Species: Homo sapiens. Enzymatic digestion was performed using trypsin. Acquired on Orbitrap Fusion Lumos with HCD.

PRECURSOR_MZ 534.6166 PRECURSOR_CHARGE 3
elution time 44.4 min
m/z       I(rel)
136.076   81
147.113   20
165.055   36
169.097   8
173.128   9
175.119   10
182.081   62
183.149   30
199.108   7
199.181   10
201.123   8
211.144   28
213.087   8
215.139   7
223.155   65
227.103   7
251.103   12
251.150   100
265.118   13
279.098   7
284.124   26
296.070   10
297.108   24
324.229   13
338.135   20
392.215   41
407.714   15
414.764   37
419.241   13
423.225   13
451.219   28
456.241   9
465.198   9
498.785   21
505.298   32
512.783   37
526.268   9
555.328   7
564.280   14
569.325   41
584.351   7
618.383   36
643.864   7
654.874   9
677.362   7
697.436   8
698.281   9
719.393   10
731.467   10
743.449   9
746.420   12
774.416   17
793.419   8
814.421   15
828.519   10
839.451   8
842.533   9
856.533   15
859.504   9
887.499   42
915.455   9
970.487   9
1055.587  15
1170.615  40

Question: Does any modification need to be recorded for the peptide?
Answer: Nope.

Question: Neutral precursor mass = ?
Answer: The m/z less the proton mass (1.00728), all multiplied by 3, is 1600.828 Da.

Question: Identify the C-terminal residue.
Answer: Tyrosine, i.e. Y.

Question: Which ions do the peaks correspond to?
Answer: 182.081: y_1, 297.108: y_2, 465.198: y_4, 251.150: b_2, 677.362: b_6, 814.421: b_7, 407.714: b_7^2, 456.241: b_8^2, 512.783: b_9^2, 569.325: b_10^2, 279.098: y_2-H2O, 223.155: a_2, 284.124: int PAD, 324.229: int PII, 564.280: int PTLDH, 136.076: imm(Y)

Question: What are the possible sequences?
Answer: HLPTLDHPIIPADY
Confidence: 99%

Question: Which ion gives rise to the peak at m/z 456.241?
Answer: m/z 456.241 represents b_8^2, namely the first 8 residues (HLPTLDHP), charge 2+.

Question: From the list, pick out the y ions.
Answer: y1, y2 and y4.

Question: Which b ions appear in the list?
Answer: b2, b6, b7, b8, b9 and b10.

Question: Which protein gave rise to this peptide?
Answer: Carbamoyl-phosphate synthase [ammonia], mitochondrial (CPS1, P31327), residues 1292 to 1305.